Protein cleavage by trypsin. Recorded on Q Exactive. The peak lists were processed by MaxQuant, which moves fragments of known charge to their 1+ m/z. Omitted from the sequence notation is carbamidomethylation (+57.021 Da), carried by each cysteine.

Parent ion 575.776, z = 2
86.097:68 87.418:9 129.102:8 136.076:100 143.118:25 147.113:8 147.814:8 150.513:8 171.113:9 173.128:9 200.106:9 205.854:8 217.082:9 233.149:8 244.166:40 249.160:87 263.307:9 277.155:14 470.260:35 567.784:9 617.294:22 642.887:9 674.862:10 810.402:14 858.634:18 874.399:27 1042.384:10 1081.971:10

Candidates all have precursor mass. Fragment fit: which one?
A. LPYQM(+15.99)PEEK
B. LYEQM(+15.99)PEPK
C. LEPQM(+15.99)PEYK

LYEQM(+15.99)PEPK, candidate B. For the b and y ions, the match counts are 1 for A, 6 for B and 1 for C.

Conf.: 0.99
Assignments:
immonium L/I	86.10
y1-H2O	129.10
immonium Y	136.08
y1	147.11
y2	244.17
a2	249.16
b2	277.16
y4	470.26
y5	617.29
y7-CH4SO	810.40
y7	874.40